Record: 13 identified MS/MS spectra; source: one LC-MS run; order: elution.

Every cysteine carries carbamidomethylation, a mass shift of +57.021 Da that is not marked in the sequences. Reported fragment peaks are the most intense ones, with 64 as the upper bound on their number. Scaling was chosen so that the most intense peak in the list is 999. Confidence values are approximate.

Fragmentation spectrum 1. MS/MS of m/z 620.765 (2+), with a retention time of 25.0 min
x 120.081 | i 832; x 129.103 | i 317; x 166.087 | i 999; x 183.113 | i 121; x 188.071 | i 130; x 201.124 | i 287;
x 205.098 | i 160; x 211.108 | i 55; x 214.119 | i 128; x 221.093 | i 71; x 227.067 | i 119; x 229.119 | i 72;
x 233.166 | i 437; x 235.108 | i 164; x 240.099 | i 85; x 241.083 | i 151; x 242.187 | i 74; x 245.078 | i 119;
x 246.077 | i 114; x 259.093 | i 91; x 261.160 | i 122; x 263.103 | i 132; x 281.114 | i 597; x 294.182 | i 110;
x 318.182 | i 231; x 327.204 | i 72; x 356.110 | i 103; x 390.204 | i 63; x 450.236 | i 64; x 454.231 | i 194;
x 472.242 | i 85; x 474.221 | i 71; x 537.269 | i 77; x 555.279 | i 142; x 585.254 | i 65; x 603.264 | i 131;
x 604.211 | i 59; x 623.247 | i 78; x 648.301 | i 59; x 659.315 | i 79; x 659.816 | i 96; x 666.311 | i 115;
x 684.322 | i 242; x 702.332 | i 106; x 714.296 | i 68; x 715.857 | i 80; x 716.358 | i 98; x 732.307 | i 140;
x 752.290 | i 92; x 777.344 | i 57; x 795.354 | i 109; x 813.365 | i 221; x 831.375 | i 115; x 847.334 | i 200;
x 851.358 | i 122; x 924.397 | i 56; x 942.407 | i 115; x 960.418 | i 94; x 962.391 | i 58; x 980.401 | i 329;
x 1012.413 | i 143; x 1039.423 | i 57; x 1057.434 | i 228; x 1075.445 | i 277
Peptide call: EVKDTEEEDF, 99%
Ion assignments: 166.087 -> y1, 281.114 -> y2, 1012.413 -> y8, 229.119 -> b2, 472.242 -> b4, 702.332 -> b6, 831.375 -> b7, 960.418 -> b8, 1075.445 -> b9, 263.103 -> y2-H2O, 211.108 -> b2-H2O, 454.231 -> b4-H2O, 555.279 -> b5-H2O, 684.322 -> b6-H2O, 813.365 -> b7-H2O, 942.407 -> b8-H2O, 1057.434 -> b9-H2O, 201.124 -> a2, 227.067 -> internal ED-H2O, 241.083 -> internal EE-H2O, 245.078 -> internal ED, 259.093 -> internal EE, 474.221 -> internal KDTE, 120.081 -> Imm-F

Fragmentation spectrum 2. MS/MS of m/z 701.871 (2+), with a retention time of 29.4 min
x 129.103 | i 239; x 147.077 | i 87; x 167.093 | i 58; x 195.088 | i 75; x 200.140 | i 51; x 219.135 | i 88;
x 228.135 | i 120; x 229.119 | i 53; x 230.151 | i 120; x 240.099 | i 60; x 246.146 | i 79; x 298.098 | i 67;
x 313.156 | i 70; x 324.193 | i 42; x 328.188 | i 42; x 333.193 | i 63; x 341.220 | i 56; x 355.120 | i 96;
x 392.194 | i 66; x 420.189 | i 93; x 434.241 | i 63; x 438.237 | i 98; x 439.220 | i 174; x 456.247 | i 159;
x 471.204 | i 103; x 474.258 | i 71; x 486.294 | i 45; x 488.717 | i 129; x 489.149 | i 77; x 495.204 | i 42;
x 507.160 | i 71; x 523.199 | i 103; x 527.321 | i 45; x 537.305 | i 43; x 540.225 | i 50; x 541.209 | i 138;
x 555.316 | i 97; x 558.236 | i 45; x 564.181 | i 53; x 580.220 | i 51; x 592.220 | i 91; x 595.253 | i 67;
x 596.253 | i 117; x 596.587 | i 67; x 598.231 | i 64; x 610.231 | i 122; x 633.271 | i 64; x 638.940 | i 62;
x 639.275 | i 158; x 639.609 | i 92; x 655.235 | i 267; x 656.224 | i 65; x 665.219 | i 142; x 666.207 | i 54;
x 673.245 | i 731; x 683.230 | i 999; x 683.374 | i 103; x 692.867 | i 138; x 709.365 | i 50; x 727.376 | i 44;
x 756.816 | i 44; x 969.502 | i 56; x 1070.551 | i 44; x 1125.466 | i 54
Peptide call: EQQNKVLETKW, 90%
Ion assignments: 333.193 -> y2, 434.241 -> y3, 727.376 -> b6, 969.502 -> b8, 1070.551 -> b9, 240.099 -> b2-H2O, 709.365 -> b6-H2O, 692.867 -> prec-H2O^2+

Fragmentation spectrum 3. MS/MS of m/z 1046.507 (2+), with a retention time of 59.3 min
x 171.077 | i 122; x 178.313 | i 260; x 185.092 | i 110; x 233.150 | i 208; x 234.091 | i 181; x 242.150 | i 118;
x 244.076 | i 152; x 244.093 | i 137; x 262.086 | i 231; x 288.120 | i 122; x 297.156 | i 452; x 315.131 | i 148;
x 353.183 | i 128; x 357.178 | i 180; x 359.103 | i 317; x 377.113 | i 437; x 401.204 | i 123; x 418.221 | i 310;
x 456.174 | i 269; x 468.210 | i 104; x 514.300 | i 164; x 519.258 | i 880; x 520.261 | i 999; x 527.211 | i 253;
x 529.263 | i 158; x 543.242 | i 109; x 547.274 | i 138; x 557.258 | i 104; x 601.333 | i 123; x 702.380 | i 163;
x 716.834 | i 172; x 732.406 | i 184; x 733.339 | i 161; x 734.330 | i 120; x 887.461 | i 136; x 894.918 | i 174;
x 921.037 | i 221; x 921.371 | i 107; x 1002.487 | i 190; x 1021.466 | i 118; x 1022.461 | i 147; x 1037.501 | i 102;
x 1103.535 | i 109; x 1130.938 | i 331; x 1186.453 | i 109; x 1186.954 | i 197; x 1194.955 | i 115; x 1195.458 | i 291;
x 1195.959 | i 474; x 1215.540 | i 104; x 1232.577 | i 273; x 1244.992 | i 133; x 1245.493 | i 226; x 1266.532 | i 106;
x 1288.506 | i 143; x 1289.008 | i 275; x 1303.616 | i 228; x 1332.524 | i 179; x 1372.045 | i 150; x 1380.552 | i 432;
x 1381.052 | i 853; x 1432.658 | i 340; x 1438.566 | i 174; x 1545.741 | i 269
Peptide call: VSAKQSTGQDTEAELQDATL, 99%
Ion assignments: 233.150 -> y2, 547.274 -> y5, 514.300 -> b5, 601.333 -> b6, 702.380 -> b7, 887.461 -> b9, 1002.487 -> b10, 1103.535 -> b11, 1232.577 -> b12, 1303.616 -> b13, 1432.658 -> b14, 716.834 -> b14^2+, 1545.741 -> b15, 894.918 -> b17^2+, 401.204 -> y4-H2O, 529.263 -> y5-H2O, 1037.501 -> prec-H2O^2+, 288.120 -> internal DAT, 315.131 -> internal QDA, 357.178 -> internal LQD

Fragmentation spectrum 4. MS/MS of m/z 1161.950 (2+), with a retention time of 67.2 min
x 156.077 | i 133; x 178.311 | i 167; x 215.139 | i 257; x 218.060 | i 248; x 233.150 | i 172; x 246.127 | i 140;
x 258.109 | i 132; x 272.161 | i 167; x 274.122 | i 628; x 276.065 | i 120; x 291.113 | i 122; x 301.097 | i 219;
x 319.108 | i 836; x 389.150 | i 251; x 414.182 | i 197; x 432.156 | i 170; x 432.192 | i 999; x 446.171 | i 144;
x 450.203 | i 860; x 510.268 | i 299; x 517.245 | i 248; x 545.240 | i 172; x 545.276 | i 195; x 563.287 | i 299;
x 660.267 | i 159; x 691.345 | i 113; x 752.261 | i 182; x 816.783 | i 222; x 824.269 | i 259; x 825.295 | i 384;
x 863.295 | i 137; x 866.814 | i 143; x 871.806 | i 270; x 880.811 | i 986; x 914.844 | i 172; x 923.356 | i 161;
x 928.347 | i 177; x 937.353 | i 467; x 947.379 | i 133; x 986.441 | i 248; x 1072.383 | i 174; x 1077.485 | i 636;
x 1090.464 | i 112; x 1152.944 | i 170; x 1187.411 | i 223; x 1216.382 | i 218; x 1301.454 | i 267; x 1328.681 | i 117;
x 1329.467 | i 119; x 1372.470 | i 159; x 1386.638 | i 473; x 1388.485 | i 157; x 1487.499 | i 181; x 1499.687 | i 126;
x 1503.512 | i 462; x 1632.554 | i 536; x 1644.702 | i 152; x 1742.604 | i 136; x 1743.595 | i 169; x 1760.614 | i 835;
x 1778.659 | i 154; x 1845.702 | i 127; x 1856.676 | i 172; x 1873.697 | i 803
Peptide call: LCDGVDDCHDNSDEQLCGTL, 99%
Ion assignments: 233.150 -> y2, 450.203 -> y4, 563.287 -> y5, 691.345 -> y6, 1778.659 -> y15, 274.122 -> b2, 389.150 -> b3, 446.171 -> b4, 545.240 -> b5, 660.267 -> b6, 1072.383 -> b9, 1187.411 -> b10, 1301.454 -> b11, 1388.485 -> b12, 1503.512 -> b13, 752.261 -> b13^2+, 1632.554 -> b14, 816.783 -> b14^2+, 1760.614 -> b15, 880.811 -> b15^2+, 1873.697 -> b16, 937.353 -> b16^2+, 215.139 -> y2-H2O, 272.161 -> y3-H2O, 432.192 -> y4-H2O, 545.276 -> y5-H2O, 1742.604 -> b15-H2O, 1743.595 -> b15-NH3, 871.806 -> b15-H2O^2+, 1856.676 -> b16-NH3, 928.347 -> b16-H2O^2+, 246.127 -> a2, 517.245 -> a5, 1845.702 -> a16, 1152.944 -> prec-H2O^2+, 218.060 -> internal CG, 258.109 -> internal EQ, 276.065 -> internal CD, 301.097 -> internal CGT-H2O, 319.108 -> internal CGT, 432.156 -> internal CDGV

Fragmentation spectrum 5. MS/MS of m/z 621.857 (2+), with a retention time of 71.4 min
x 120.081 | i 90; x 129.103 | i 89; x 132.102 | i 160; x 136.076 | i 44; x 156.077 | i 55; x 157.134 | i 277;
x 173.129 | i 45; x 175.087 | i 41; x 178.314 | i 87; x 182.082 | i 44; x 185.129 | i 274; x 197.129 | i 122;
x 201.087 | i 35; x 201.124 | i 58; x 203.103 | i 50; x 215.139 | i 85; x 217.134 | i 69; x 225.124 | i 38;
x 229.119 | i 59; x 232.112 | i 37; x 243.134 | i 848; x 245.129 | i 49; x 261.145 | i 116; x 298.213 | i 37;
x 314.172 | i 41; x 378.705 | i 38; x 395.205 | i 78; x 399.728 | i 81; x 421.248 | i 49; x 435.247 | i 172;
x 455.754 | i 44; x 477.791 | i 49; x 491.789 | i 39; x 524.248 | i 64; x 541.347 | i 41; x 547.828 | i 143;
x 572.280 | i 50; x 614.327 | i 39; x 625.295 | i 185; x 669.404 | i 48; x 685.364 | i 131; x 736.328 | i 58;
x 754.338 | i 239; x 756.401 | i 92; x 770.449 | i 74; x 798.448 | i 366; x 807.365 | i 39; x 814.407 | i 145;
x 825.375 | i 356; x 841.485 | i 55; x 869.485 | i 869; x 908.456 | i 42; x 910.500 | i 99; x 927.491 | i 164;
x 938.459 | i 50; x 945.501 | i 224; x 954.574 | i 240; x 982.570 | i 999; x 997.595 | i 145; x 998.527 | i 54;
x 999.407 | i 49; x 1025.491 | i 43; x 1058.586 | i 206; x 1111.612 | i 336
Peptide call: ALISRQEALEL, 99%
Ion assignments: 132.102 -> y1, 261.145 -> y2, 945.501 -> y8, 1058.586 -> y9, 185.129 -> b2, 298.213 -> b3, 541.347 -> b5, 669.404 -> b6, 798.448 -> b7, 399.728 -> b7^2+, 869.485 -> b8, 435.247 -> b8^2+, 982.570 -> b9, 491.789 -> b9^2+, 1111.612 -> b10, 243.134 -> y2-H2O, 927.491 -> y8-H2O, 157.134 -> a2, 770.449 -> a7, 954.574 -> a9, 173.129 -> internal IS-CO, 201.087 -> internal EA, 201.124 -> internal IS, 314.172 -> internal EAL
Looks chimeric with: ALKQSLEASLAETEGRY, charge 3, m/z 622.66; its peaks: 182.082 -> y1, 395.205 -> y3, 524.248 -> y4, 625.295 -> y5, 754.338 -> y6, 825.375 -> y7, 841.485 -> b8, 938.459 -> y8, 1025.491 -> y9

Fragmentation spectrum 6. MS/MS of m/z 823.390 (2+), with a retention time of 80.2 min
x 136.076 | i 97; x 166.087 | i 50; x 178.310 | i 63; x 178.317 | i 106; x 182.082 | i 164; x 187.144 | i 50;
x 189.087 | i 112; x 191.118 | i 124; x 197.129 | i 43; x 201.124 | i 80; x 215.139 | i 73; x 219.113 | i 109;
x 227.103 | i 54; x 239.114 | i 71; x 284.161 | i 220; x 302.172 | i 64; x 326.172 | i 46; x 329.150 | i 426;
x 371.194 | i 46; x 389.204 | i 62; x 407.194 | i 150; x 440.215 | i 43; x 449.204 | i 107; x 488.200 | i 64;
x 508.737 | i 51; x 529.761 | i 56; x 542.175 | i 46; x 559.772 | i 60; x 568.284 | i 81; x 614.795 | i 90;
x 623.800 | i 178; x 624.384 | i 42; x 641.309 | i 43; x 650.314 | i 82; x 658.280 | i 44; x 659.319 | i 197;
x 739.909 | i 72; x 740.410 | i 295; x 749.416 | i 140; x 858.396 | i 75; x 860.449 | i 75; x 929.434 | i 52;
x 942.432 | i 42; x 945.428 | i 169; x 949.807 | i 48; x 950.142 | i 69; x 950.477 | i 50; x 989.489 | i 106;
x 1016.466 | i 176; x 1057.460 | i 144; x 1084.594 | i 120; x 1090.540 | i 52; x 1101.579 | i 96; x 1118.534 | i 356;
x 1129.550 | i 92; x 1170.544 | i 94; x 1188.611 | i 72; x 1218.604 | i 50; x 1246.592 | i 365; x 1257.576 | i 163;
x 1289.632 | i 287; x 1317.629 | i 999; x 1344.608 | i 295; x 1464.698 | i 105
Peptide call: STISSLDREEQAFY, 99%
Ion assignments: 182.082 -> y1, 329.150 -> y2, 942.432 -> y7, 1057.460 -> y8, 1170.544 -> y9, 1257.576 -> y10, 1344.608 -> y11, 189.087 -> b2, 302.172 -> b3, 389.204 -> b4, 860.449 -> b8, 989.489 -> b9, 1118.534 -> b10, 559.772 -> b10^2+, 1246.592 -> b11, 623.800 -> b11^2+, 1317.629 -> b12, 659.319 -> b12^2+, 1464.698 -> b13, 284.161 -> b3-H2O, 371.194 -> b4-H2O, 614.795 -> b11-H2O^2+, 650.314 -> b12-H2O^2+, 1090.540 -> a10, 1218.604 -> a11, 1289.632 -> a12, 187.144 -> internal TI-CO, 191.118 -> internal AF-CO, 197.129 -> internal TI-H2O, 201.124 -> internal IS, 215.139 -> internal TI, 219.113 -> internal AF, 136.076 -> Imm-Y

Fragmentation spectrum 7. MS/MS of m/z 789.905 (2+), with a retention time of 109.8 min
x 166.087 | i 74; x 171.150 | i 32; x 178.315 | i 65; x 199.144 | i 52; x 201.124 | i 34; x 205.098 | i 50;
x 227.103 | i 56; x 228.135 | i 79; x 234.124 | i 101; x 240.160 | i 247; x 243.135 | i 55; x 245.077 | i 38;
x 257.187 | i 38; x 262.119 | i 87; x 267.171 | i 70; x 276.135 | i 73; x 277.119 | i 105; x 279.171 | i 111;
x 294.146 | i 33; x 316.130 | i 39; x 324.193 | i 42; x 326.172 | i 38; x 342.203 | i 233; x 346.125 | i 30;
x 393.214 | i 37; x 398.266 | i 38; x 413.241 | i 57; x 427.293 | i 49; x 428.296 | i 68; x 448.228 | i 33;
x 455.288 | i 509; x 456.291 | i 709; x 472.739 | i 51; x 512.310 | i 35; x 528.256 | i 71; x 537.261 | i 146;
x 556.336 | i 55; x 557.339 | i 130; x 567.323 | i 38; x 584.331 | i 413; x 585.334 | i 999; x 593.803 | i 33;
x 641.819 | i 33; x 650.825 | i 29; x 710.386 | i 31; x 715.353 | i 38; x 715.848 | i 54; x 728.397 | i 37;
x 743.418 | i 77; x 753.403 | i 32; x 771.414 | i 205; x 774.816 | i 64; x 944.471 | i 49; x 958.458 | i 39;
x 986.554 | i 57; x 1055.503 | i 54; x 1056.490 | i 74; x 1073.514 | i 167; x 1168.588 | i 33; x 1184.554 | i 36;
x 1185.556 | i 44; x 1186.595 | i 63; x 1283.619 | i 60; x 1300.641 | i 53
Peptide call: QAKADTLTDEINFL, 90%
Ion assignments: 279.171 -> y2, 393.214 -> y3, 728.397 -> b7, 944.471 -> b9, 472.739 -> b9^2+, 1073.514 -> b10, 537.261 -> b10^2+, 1186.595 -> b11, 593.803 -> b11^2+, 1300.641 -> b12, 650.825 -> b12^2+, 710.386 -> b7-H2O, 1055.503 -> b10-H2O, 1056.490 -> b10-NH3, 528.256 -> b10-H2O^2+, 1168.588 -> b11-H2O, 1283.619 -> b12-NH3, 641.819 -> b12-H2O^2+, 715.353 -> b13-H2O^2+, 715.848 -> b13-NH3^2+

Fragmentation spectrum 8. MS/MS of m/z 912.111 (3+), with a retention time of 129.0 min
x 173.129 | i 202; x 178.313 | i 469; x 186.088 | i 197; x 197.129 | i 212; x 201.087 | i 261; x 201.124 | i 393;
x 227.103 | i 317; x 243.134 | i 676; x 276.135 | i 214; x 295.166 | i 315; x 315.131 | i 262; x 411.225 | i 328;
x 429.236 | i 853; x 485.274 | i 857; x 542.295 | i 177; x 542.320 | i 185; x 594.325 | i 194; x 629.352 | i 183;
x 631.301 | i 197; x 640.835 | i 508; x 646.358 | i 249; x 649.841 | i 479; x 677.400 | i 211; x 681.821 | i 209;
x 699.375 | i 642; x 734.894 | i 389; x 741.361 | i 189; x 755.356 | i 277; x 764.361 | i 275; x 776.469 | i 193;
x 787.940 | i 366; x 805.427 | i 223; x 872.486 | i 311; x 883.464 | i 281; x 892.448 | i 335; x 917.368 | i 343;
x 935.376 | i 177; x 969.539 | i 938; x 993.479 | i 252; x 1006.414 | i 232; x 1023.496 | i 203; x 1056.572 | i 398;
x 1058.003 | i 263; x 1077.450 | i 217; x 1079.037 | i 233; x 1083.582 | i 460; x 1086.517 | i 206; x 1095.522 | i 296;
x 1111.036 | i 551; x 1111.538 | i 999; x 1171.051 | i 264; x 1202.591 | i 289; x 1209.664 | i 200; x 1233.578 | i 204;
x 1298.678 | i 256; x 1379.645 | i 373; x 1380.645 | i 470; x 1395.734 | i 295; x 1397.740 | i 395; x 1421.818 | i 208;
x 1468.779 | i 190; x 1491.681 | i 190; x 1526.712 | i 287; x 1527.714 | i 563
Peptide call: TPQTRLGETVSQVAAEDFDSGVNAEL, 90%
Ion assignments: 883.464 -> b8, 1083.582 -> b10, 542.295 -> b10^2+, 1298.678 -> b12, 649.841 -> b12^2+, 1397.740 -> b13, 699.375 -> b13^2+, 1468.779 -> b14, 734.894 -> b14^2+, 892.448 -> b17^2+, 1023.496 -> b19^2+, 1095.522 -> b21^2+, 243.134 -> y2-H2O, 640.835 -> b12-H2O^2+, 1058.003 -> b20-H2O^2+, 1086.517 -> b21-H2O^2+, 315.131 -> internal NAE

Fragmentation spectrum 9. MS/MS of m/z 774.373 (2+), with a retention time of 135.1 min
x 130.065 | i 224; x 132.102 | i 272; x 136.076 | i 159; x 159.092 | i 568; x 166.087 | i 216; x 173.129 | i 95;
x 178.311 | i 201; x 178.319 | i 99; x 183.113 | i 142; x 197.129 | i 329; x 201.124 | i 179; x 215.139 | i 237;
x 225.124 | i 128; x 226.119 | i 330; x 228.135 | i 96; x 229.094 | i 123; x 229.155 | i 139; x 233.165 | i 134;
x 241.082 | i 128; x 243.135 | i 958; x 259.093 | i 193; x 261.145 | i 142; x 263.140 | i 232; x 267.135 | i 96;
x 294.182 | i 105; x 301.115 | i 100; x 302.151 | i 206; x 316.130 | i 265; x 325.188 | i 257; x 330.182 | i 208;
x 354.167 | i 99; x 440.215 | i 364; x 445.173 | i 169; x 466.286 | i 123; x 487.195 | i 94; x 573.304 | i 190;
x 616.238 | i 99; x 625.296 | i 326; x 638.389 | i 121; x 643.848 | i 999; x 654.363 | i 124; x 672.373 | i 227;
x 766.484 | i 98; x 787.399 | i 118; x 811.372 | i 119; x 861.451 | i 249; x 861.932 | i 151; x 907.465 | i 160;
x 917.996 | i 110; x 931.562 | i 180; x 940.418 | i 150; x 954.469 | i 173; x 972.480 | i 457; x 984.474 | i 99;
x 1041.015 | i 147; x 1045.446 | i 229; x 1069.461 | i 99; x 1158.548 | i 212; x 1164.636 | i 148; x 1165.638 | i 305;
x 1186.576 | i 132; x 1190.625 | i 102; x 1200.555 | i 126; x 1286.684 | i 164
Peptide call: VTFPQVDGQWEEL, 99%
Ion assignments: 132.102 -> y1, 261.145 -> y2, 1200.555 -> y10, 201.124 -> b2, 573.304 -> b5, 672.373 -> b6, 787.399 -> b7, 972.480 -> b9, 243.135 -> y2-H2O, 183.113 -> b2-H2O, 330.182 -> b3-H2O, 654.363 -> b6-H2O, 954.469 -> b9-H2O, 173.129 -> a2, 301.115 -> internal DGQ, 325.188 -> internal PQV, 440.215 -> internal PQVD, 445.173 -> internal WEE, 487.195 -> internal DGQW, 625.296 -> internal PQVDGQ, 159.092 -> Imm-W

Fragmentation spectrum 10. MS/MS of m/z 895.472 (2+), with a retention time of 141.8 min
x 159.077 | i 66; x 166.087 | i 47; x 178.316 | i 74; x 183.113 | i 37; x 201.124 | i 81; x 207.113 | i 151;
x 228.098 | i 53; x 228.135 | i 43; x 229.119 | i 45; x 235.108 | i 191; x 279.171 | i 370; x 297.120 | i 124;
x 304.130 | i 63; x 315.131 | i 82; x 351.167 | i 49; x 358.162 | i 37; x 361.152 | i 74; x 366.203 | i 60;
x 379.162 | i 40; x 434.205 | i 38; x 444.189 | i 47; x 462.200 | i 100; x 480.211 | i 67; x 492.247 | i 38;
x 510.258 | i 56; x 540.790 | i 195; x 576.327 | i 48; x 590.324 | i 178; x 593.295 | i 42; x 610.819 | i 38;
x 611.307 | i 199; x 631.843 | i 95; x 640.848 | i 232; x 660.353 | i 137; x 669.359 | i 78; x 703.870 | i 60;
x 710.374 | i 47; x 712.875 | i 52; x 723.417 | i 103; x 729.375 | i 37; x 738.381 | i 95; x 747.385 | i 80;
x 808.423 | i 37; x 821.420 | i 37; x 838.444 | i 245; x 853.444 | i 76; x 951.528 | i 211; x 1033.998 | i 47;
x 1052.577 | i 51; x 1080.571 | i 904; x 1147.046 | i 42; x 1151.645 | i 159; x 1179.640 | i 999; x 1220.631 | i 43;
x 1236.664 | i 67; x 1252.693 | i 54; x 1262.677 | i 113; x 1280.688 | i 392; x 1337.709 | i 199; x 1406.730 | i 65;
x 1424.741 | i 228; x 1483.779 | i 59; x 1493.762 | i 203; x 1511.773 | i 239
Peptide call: GGLPRLEDLEVTGSSFL, 99%
Ion assignments: 279.171 -> y2, 366.203 -> y3, 510.258 -> y5, 611.307 -> y6, 710.374 -> y7, 228.135 -> b3, 723.417 -> b7, 838.444 -> b8, 951.528 -> b9, 1080.571 -> b10, 540.790 -> b10^2+, 1179.640 -> b11, 590.324 -> b11^2+, 1280.688 -> b12, 640.848 -> b12^2+, 1337.709 -> b13, 669.359 -> b13^2+, 1424.741 -> b14, 712.875 -> b14^2+, 1511.773 -> b15, 492.247 -> y5-H2O, 593.295 -> y6-H2O, 821.420 -> b8-NH3, 1262.677 -> b12-H2O, 631.843 -> b12-H2O^2+, 660.353 -> b13-H2O^2+, 1406.730 -> b14-H2O, 703.870 -> b14-H2O^2+, 1493.762 -> b15-H2O, 747.385 -> b15-H2O^2+, 1052.577 -> a10, 1151.645 -> a11, 1252.693 -> a12, 1483.779 -> a15, 159.077 -> internal TG, 183.113 -> internal VT-H2O, 201.124 -> internal VT, 207.113 -> internal SF-CO, 229.119 -> internal DL, 235.108 -> internal SF, 358.162 -> internal LED, 379.162 -> internal GSSF

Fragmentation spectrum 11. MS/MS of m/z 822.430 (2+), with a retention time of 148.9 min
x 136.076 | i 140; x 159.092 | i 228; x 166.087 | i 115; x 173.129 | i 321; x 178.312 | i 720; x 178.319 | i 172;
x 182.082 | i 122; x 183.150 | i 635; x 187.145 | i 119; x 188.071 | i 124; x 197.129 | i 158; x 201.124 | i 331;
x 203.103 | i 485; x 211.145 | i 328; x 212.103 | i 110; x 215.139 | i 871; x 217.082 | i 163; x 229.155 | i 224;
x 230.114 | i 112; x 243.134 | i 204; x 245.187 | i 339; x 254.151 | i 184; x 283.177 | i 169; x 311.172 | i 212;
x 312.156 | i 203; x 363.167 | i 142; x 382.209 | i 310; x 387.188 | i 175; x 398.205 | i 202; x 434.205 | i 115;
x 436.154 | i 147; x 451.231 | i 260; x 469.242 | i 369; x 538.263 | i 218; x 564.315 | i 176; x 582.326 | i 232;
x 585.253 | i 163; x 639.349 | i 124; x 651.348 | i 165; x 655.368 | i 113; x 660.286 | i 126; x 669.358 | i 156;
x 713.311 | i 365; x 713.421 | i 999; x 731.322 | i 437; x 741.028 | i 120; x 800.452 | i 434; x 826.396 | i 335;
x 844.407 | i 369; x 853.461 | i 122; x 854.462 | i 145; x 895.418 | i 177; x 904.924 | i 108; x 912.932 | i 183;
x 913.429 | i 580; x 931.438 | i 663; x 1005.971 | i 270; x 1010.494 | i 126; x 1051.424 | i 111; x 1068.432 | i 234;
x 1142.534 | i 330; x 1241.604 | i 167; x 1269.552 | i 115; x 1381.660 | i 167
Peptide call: DTLGSEGALSPGGVASLL, 99%
Ion assignments: 245.187 -> y2, 713.421 -> y8, 800.452 -> y9, 217.082 -> b2, 387.188 -> b4, 660.286 -> b7, 731.322 -> b8, 844.407 -> b9, 931.438 -> b10, 1142.534 -> b13, 1241.604 -> b14, 312.156 -> b3-H2O, 585.253 -> b6-H2O, 713.311 -> b8-H2O, 826.396 -> b9-H2O, 913.429 -> b10-H2O, 1381.660 -> b16-H2O, 212.103 -> internal PGG, 311.172 -> internal PGGV, 382.209 -> internal PGGVA, 469.242 -> internal PGGVAS

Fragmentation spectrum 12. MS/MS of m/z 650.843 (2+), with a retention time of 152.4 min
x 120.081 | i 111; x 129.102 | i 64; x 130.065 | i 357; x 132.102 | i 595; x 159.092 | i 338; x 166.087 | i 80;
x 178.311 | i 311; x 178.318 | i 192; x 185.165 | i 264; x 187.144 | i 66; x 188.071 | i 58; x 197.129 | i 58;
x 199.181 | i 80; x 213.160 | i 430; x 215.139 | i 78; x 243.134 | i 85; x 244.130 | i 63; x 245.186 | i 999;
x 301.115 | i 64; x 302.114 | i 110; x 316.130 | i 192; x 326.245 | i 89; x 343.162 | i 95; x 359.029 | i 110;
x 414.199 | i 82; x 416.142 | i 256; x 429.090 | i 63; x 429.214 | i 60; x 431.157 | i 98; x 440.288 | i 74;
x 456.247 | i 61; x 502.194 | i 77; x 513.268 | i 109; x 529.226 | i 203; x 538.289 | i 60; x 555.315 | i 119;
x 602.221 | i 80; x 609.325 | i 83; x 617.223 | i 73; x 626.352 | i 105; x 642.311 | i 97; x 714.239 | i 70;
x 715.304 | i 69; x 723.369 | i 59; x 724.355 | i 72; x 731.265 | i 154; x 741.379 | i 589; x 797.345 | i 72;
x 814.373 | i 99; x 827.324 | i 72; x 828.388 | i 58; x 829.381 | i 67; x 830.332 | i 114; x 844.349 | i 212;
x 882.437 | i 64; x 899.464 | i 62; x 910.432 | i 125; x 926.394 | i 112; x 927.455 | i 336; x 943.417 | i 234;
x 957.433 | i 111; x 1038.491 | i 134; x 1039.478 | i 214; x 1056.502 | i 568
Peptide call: VLINDADWELL, 99%
Ion assignments: 132.102 -> y1, 245.186 -> y2, 213.160 -> b2, 326.245 -> b3, 440.288 -> b4, 555.315 -> b5, 626.352 -> b6, 741.379 -> b7, 927.455 -> b8, 1056.502 -> b9, 957.433 -> y8-H2O, 538.289 -> b5-NH3, 609.325 -> b6-NH3, 723.369 -> b7-H2O, 724.355 -> b7-NH3, 910.432 -> b8-NH3, 1038.491 -> b9-H2O, 1039.478 -> b9-NH3, 185.165 -> a2, 899.464 -> a8, 215.139 -> internal EL-CO, 243.134 -> internal EL, 301.115 -> internal NDA, 302.114 -> internal DW, 316.130 -> internal WE, 343.162 -> internal IND, 414.199 -> internal INDA, 416.142 -> internal NDAD, 429.214 -> internal WEL, 431.157 -> internal DWE, 456.247 -> internal LIND, 502.194 -> internal ADWE, 159.092 -> Imm-W

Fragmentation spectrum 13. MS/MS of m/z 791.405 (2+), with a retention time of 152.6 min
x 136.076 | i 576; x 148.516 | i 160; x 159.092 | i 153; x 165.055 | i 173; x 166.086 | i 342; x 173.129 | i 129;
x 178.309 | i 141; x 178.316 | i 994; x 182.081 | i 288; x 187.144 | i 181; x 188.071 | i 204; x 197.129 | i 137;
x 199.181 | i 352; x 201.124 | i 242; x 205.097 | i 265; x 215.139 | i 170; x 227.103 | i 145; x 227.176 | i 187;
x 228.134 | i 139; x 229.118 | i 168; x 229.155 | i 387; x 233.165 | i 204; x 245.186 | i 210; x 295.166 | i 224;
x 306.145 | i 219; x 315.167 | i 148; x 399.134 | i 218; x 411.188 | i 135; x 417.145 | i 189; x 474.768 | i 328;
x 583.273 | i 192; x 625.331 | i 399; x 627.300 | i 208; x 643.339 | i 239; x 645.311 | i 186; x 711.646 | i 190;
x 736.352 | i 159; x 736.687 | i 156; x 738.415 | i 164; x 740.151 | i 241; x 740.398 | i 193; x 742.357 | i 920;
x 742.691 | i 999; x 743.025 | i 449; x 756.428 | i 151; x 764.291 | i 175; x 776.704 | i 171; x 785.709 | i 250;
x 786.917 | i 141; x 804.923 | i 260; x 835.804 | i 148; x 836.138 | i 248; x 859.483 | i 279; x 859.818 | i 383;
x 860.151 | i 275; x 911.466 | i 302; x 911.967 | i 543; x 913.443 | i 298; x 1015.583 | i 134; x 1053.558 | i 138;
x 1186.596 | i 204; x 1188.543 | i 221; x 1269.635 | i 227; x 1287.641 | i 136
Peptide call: GGLSGATVIDSLDTLY, 90%
Ion assignments: 182.081 -> y1, 295.166 -> y2, 228.134 -> b3, 315.167 -> b4, 643.339 -> b8, 756.428 -> b9, 1186.596 -> b13, 1287.641 -> b14, 625.331 -> b8-H2O, 738.415 -> b9-H2O, 1053.558 -> b12-H2O, 1269.635 -> b14-H2O, 136.076 -> Imm-Y

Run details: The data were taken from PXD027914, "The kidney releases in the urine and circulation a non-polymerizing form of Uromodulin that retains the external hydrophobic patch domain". organism=Homo sapiens. Recorded for this sample: method: Orbitrap Fusion Lumos, chymotrypsin digest, EThcD. The protein sample was treated with chymotrypsin for digestion. Note that fragmentation was by HCD.